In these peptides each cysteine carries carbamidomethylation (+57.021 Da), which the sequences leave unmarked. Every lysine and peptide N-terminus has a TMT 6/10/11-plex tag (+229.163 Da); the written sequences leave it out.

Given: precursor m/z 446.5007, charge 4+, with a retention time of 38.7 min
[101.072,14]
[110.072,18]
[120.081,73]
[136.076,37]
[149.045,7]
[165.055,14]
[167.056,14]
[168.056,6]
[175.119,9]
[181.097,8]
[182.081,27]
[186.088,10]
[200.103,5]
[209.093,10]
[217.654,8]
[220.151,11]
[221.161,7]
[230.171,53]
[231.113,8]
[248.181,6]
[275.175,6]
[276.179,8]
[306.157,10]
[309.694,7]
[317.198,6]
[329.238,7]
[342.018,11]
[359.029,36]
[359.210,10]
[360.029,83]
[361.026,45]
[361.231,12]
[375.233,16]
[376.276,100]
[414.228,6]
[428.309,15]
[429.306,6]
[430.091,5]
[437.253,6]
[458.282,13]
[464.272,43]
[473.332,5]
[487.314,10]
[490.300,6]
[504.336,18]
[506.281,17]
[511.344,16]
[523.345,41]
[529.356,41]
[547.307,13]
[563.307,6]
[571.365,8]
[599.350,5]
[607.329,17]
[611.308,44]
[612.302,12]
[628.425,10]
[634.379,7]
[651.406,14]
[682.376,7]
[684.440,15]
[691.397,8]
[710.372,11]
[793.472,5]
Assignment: EFTPSAQAAFQK
Assignment confidence: near certain
Calculated mass: 1781.9718 Da | Measured neutral mass: 1781.974 Da | Stretches of unproven order: P4-Q7
Marked peaks:
| m/z | ion |
|---|---|
| 101.072 | Q immonium |
| 120.081 | F immonium |
| 230.171 | whole tag |
| 359.210 | b1 |
| 376.276 | y1 |
| 487.314 | y2-NH3 |
| 504.336 | y2 |
| 506.281 | b2 |
| 607.329 | b3 |
| 634.379 | y3-NH3 |
| 651.406 | y3 |
| 793.472 | y5 |

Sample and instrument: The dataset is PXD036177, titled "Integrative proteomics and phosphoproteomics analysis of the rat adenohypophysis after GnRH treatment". Sampled organism(s): Rattus norvegicus. Conditions of this sample: material: adenohypophysis; multiplexed conditions: negative control and GnRH (gonadorelin) treated. Digestion protease: trypsin. Instrument used: Q Exactive HF. Fragmentation used: HCD.